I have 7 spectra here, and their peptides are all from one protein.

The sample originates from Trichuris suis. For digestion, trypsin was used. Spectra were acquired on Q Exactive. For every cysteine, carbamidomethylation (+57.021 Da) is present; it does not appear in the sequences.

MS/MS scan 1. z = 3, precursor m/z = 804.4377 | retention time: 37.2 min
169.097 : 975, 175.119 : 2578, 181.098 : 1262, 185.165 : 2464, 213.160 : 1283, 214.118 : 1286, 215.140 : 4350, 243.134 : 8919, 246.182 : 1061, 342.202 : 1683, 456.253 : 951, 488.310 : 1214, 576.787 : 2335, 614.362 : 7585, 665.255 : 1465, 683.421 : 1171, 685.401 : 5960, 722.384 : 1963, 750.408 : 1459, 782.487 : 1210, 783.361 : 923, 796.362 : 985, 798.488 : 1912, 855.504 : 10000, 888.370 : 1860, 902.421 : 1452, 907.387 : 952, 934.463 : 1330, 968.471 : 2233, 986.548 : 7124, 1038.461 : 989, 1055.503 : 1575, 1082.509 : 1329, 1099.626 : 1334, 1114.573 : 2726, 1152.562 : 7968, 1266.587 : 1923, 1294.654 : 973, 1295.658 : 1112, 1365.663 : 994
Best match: LVGWKVVGCDPTIMGIAPASAIR
Probability: 99%
Peak identities:
169.097 : 975 internal AP, 175.119 : 2578 y1, 181.098 : 1262 ?, 185.165 : 2464 a2, 213.160 : 1283 b2, 214.118 : 1286 ?, 215.140 : 4350 internal TI, 243.134 : 8919 ?, 246.182 : 1061 ?, 342.202 : 1683 ?, 456.253 : 951 b4, 488.310 : 1214 ?, 576.787 : 2335 ?, 614.362 : 7585 y6, 665.255 : 1465 ?, 683.421 : 1171 b6, 685.401 : 5960 y7, 722.384 : 1963 ?, 750.408 : 1459 ?, 782.487 : 1210 b7, 783.361 : 923 ?, 796.362 : 985 ?, 798.488 : 1912 y8, 855.504 : 10000 y9, 888.370 : 1860 ?, 902.421 : 1452 ?, 907.387 : 952 ?, 934.463 : 1330 ?, 968.471 : 2233 ?, 986.548 : 7124 y10, 1038.461 : 989 ?, 1055.503 : 1575 ?, 1082.509 : 1329 ?, 1099.626 : 1334 y11, 1114.573 : 2726 b10, 1152.562 : 7968 ?, 1266.587 : 1923 ?, 1294.654 : 973 b12-H2O, 1295.658 : 1112 b12-NH3, 1365.663 : 994 ?

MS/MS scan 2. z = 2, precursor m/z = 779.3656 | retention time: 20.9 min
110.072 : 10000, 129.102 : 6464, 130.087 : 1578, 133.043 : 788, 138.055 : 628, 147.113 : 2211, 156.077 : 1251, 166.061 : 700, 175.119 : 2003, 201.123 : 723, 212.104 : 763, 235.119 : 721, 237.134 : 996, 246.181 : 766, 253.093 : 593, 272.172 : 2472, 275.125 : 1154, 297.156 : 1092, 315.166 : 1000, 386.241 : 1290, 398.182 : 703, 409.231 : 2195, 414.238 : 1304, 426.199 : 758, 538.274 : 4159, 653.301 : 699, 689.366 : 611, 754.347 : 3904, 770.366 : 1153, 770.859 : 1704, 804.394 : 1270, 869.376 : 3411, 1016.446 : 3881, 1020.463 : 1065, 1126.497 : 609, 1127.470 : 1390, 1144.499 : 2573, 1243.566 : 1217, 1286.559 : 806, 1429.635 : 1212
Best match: KGEVQFDTDEHPR
Probability: 99%
Peak identities:
110.072 : 10000 immonium H, 129.102 : 6464 ?, 130.087 : 1578 ?, 133.043 : 788 ?, 138.055 : 628 ?, 147.113 : 2211 ?, 156.077 : 1251 ?, 166.061 : 700 ?, 175.119 : 2003 y1, 201.123 : 723 ?, 212.104 : 763 ?, 235.119 : 721 internal HP, 237.134 : 996 ?, 246.181 : 766 ?, 253.093 : 593 ?, 272.172 : 2472 y2, 275.125 : 1154 ?, 297.156 : 1092 b3-H2O, 315.166 : 1000 b3, 386.241 : 1290 a4, 398.182 : 703 ?, 409.231 : 2195 y3, 414.238 : 1304 b4, 426.199 : 758 ?, 538.274 : 4159 y4, 653.301 : 699 y5, 689.366 : 611 b6, 754.347 : 3904 y6, 770.366 : 1153 parent-H2O^2, 770.859 : 1704 parent-NH3^2, 804.394 : 1270 b7, 869.376 : 3411 y7, 1016.446 : 3881 y8, 1020.463 : 1065 b9, 1126.497 : 609 y9-H2O, 1127.470 : 1390 y9-NH3, 1144.499 : 2573 y9, 1243.566 : 1217 y10, 1286.559 : 806 b11, 1429.635 : 1212 y12

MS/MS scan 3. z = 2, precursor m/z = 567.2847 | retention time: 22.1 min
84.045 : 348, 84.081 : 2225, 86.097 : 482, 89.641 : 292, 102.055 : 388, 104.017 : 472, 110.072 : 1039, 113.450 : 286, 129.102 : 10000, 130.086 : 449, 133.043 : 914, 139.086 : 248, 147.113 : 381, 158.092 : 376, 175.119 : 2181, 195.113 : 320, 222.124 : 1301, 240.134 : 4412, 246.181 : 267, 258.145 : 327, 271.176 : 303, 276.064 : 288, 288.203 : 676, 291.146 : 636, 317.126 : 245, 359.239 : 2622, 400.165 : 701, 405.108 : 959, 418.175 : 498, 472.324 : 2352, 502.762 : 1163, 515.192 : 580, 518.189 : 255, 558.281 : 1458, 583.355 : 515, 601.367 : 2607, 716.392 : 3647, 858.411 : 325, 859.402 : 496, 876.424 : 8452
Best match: EKCDEIALR
Probability: 99%
Peak identities:
84.045 : 348 immonium E-H2O, 84.081 : 2225 immonium K-NH3, 86.097 : 482 immonium L/I, 89.641 : 292 ?, 102.055 : 388 a1, 104.017 : 472 ?, 110.072 : 1039 ?, 113.450 : 286 ?, 129.102 : 10000 ?, 130.086 : 449 ?, 133.043 : 914 immonium C(cam), 139.086 : 248 ?, 147.113 : 381 ?, 158.092 : 376 y1-NH3, 175.119 : 2181 y1, 195.113 : 320 ?, 222.124 : 1301 ?, 240.134 : 4412 b2-H2O, 246.181 : 267 ?, 258.145 : 327 b2, 271.176 : 303 y2-NH3, 276.064 : 288 internal CD, 288.203 : 676 y2, 291.146 : 636 ?, 317.126 : 245 ?, 359.239 : 2622 y3, 400.165 : 701 b3-H2O, 405.108 : 959 internal CDE, 418.175 : 498 b3, 472.324 : 2352 y4, 502.762 : 1163 y8^2, 515.192 : 580 b4-H2O, 518.189 : 255 internal CDEI, 558.281 : 1458 parent-H2O^2, 583.355 : 515 y5-H2O, 601.367 : 2607 y5, 716.392 : 3647 y6, 858.411 : 325 y7-H2O, 859.402 : 496 y7-NH3, 876.424 : 8452 y7

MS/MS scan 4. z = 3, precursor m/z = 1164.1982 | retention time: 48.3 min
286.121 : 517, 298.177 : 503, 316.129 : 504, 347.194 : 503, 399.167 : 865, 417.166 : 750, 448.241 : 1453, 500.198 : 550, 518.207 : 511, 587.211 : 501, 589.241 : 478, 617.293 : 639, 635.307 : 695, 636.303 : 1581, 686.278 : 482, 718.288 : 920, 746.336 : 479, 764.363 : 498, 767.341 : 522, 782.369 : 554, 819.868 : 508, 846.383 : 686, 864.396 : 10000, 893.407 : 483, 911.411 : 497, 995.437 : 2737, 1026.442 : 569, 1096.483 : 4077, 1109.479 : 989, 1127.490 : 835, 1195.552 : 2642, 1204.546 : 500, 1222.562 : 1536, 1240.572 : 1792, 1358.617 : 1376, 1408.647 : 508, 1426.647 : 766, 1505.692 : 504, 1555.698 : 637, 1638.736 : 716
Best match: LGATYEFEDTLWETLTDFYVTMPMGMTAEK
Probability: 99%
Peak identities:
286.121 : 517 internal PMG, 298.177 : 503 ?, 316.129 : 504 internal WE, 347.194 : 503 y3, 399.167 : 865 ?, 417.166 : 750 internal MPMG, 448.241 : 1453 y4, 500.198 : 550 ?, 518.207 : 511 internal PMGMT, 587.211 : 501 ?, 589.241 : 478 ?, 617.293 : 639 b6-H2O, 635.307 : 695 b6, 636.303 : 1581 y6, 686.278 : 482 ?, 718.288 : 920 ?, 746.336 : 479 ?, 764.363 : 498 b7-H2O, 767.341 : 522 y7, 782.369 : 554 b7, 819.868 : 508 ?, 846.383 : 686 y8-H2O, 864.396 : 10000 y8, 893.407 : 483 b8-H2O, 911.411 : 497 b8, 995.437 : 2737 y9, 1026.442 : 569 b9, 1096.483 : 4077 y10, 1109.479 : 989 b10-H2O, 1127.490 : 835 b10, 1195.552 : 2642 y11, 1204.546 : 500 ?, 1222.562 : 1536 b11-H2O, 1240.572 : 1792 b11, 1358.617 : 1376 y12, 1408.647 : 508 b12-H2O, 1426.647 : 766 b12, 1505.692 : 504 y13, 1555.698 : 637 b13, 1638.736 : 716 b14-H2O

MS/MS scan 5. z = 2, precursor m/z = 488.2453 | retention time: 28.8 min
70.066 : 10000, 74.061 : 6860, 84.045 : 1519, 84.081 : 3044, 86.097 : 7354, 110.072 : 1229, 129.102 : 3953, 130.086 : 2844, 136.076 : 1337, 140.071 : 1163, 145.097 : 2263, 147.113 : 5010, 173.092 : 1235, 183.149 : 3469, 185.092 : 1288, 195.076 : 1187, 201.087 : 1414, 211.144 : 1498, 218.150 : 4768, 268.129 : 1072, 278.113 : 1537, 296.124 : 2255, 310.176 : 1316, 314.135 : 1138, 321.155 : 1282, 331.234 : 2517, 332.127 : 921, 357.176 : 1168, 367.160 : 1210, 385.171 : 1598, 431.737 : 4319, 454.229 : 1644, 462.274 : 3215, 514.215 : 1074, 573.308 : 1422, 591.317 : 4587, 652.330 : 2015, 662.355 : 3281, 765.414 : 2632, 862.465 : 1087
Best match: (-17.03)-QTTAEMLAK
Probability: 99%
Peak identities:
70.066 : 10000 ?, 74.061 : 6860 immonium T, 84.045 : 1519 a1, 84.081 : 3044 immonium K-NH3, 86.097 : 7354 immonium L/I, 110.072 : 1229 ?, 129.102 : 3953 y1-H2O, 130.086 : 2844 y1-NH3, 136.076 : 1337 ?, 140.071 : 1163 ?, 145.097 : 2263 internal TA-CO, 147.113 : 5010 y1, 173.092 : 1235 internal TA, 183.149 : 3469 ?, 185.092 : 1288 a2, 195.076 : 1187 b2-H2O, 201.087 : 1414 internal AE, 211.144 : 1498 ?, 218.150 : 4768 y2, 268.129 : 1072 ?, 278.113 : 1537 ?, 296.124 : 2255 b3-H2O, 310.176 : 1316 ?, 314.135 : 1138 b3, 321.155 : 1282 ?, 331.234 : 2517 y3, 332.127 : 921 internal AEM, 357.176 : 1168 a4, 367.160 : 1210 b4-H2O, 385.171 : 1598 b4, 431.737 : 4319 ?, 454.229 : 1644 ?, 462.274 : 3215 y4, 514.215 : 1074 b5, 573.308 : 1422 y5-H2O, 591.317 : 4587 y5, 652.330 : 2015 ?, 662.355 : 3281 y6, 765.414 : 2632 ?, 862.465 : 1087 ?

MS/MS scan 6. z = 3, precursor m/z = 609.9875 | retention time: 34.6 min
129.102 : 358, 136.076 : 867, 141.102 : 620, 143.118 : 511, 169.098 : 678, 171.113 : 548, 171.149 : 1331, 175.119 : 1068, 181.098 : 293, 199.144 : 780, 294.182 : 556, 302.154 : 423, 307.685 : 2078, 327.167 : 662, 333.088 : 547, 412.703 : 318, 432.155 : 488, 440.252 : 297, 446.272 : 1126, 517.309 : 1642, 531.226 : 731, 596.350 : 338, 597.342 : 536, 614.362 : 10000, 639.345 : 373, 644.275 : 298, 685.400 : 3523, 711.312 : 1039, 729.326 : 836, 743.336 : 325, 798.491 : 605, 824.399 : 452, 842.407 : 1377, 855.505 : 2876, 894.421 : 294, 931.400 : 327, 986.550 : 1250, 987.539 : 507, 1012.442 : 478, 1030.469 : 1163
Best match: VVGCDPTIMGIAPASAIR
Probability: 99%
Peak identities:
129.102 : 358 ?, 136.076 : 867 ?, 141.102 : 620 internal AP-CO, 143.118 : 511 internal GI-CO, 169.098 : 678 internal AP, 171.113 : 548 internal GI, 171.149 : 1331 a2, 175.119 : 1068 y1, 181.098 : 293 ?, 199.144 : 780 b2, 294.182 : 556 ?, 302.154 : 423 internal IMG, 307.685 : 2078 y6^2, 327.167 : 662 internal APAS, 333.088 : 547 internal GCD, 412.703 : 318 ?, 432.155 : 488 internal VGCD, 440.252 : 297 internal PASAI, 446.272 : 1126 y4, 517.309 : 1642 y5, 531.226 : 731 b5, 596.350 : 338 y6-H2O, 597.342 : 536 y6-NH3, 614.362 : 10000 y6, 639.345 : 373 ?, 644.275 : 298 ?, 685.400 : 3523 y7, 711.312 : 1039 b7-H2O, 729.326 : 836 b7, 743.336 : 325 ?, 798.491 : 605 y8, 824.399 : 452 b8-H2O, 842.407 : 1377 b8, 855.505 : 2876 y9, 894.421 : 294 ?, 931.400 : 327 ?, 986.550 : 1250 y10, 987.539 : 507 ?, 1012.442 : 478 ?, 1030.469 : 1163 b10

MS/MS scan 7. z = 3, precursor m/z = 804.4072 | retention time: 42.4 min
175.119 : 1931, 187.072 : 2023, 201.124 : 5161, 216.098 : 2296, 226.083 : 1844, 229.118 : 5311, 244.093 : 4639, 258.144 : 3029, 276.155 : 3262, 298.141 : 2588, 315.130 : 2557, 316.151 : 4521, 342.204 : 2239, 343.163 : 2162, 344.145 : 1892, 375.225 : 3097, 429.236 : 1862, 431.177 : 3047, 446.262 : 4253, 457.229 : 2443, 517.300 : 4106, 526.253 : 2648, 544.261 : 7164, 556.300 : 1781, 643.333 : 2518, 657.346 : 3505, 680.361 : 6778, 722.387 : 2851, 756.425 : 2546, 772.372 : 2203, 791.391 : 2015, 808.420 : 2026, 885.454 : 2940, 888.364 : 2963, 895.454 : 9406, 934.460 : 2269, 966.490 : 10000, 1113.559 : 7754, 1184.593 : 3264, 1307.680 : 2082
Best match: LSDIDIVEVNEAFASQYAAVEK
Probability: 99%
Peak identities:
175.119 : 1931 ?, 187.072 : 2023 ?, 201.124 : 5161 b2, 216.098 : 2296 internal SQ, 226.083 : 1844 internal NE-H2O, 229.118 : 5311 internal DI, 244.093 : 4639 internal NE, 258.144 : 3029 y2-H2O, 276.155 : 3262 y2, 298.141 : 2588 b3-H2O, 315.130 : 2557 internal NEA, 316.151 : 4521 b3, 342.204 : 2239 internal IDI, 343.163 : 2162 internal EVN, 344.145 : 1892 internal DID, 375.225 : 3097 y3, 429.236 : 1862 b4, 431.177 : 3047 internal SDID, 446.262 : 4253 y4, 457.229 : 2443 internal DIDI, 517.300 : 4106 y5, 526.253 : 2648 b5-H2O, 544.261 : 7164 b5, 556.300 : 1781 ?, 643.333 : 2518 ?, 657.346 : 3505 b6, 680.361 : 6778 y6, 722.387 : 2851 ?, 756.425 : 2546 ?, 772.372 : 2203 ?, 791.391 : 2015 y7-NH3, 808.420 : 2026 y7, 885.454 : 2940 b8, 888.364 : 2963 ?, 895.454 : 9406 y8, 934.460 : 2269 ?, 966.490 : 10000 y9, 1113.559 : 7754 y10, 1184.593 : 3264 y11, 1307.680 : 2082 ?

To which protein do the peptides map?
Acetyl-CoA C-acetyltransferase (M513_10372, A0A085NEL3).

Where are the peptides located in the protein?
LGATYEFEDTLWETLTDFYVTMPMGMTAEK (138-167), EKCDEIALR (177-185), KGEVQFDTDEHPR (212-224), QTTAEMLAK (225-233), LVGWKVVGCDPTIMGIAPASAIR (278-300), VVGCDPTIMGIAPASAIR (283-300), LSDIDIVEVNEAFASQYAAVEK (310-331).

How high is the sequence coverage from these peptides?
The peptides cover 106 of the 397 residues, i.e. 27%.